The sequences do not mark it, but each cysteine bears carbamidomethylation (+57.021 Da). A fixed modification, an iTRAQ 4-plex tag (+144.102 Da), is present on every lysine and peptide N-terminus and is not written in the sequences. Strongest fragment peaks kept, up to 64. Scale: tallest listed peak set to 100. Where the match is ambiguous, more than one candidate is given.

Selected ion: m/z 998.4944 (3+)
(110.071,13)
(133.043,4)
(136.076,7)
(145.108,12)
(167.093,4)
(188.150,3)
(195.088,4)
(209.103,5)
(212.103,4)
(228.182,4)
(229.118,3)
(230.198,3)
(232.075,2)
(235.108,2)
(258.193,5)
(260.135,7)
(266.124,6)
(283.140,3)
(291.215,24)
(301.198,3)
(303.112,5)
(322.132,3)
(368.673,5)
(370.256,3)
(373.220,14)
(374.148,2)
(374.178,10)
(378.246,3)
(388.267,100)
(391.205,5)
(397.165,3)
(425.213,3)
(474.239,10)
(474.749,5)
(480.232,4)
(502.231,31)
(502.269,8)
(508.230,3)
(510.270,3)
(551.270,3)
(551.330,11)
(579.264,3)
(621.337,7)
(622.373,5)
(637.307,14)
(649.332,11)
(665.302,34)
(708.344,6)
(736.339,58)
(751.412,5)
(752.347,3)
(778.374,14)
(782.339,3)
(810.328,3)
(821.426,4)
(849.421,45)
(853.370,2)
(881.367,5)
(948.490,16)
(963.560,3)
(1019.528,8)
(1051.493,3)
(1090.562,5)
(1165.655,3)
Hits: {"DGGQYALVAACAAGGQGHAMIVEAYPK": "99%"}
Modifications: only the fixed ones | Calculated monoisotopic mass: 2992.4779 Da | Precursor error: -5.5 ppm | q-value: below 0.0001
Marked peaks: 110.071 imm. H; 133.043 imm. C(cam); 136.076 imm. Y; 145.108 intact tag; 167.093 internal GH-CO; 195.088 internal GH; 209.103 internal HA; 229.118 internal VE; 232.075 internal AC; 235.108 internal YA; 260.135 b1; 266.124 internal GHA; 291.215 y1; 303.112 internal AAC; 370.256 y2-H2O; 374.148 internal AACA; 374.178 b3; 388.267 y2; 397.165 internal GHAM; 474.239 a4; 502.231 b4; 551.330 y3; 622.373 y4; 637.307 a5; 665.302 b5; 708.344 a6; 736.339 b6; 751.412 y5; 821.426 a7; 849.421 b7; 948.490 b8; 963.560 y7; 1019.528 b9; 1090.562 b10; 1165.655 y9

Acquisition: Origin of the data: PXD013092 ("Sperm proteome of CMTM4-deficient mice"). This one is from Mus musculus. Conditions of this sample: material: sperm; itraq mix: Cmtm4 knockout and wild type. The peptides result from digestion with trypsin. MS instrument: Q Exactive.